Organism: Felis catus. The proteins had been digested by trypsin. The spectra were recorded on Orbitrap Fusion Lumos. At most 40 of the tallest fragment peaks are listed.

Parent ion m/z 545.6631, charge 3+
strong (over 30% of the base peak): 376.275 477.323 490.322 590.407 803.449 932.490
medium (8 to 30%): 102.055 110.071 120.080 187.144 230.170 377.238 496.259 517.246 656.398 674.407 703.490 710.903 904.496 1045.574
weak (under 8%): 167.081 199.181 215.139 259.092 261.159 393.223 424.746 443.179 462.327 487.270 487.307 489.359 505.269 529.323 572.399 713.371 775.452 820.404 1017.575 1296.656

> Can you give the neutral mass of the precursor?
The calculation (m/z − 1.00728) × 3 returns 1633.967 Da.

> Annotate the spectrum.
102.055,imm(E)
120.080,imm(F)
187.144,int(IT-CO)
215.139,int(IT)
230.170,intact tag
259.092,int(EE)
376.275,y1
377.238,b1
443.179,int(PSEE)
462.327,a2
477.323,y2
490.322,b2
572.399,y3-H2O
590.407,y3
656.398,b4-H2O
674.407,b4
703.490,y4
775.452,a5
803.449,b5
904.496,a6
932.490,b6
1017.575,a7
1045.574,b7

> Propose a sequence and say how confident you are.
(+229.16)-FIPSEELITK(+229.16)
Assignment confidence: confident, 99%
Other contenders: -

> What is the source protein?
phytanoyl-CoA dioxygenase (PHYH, A0ABI7XLN2), residues 111 to 120.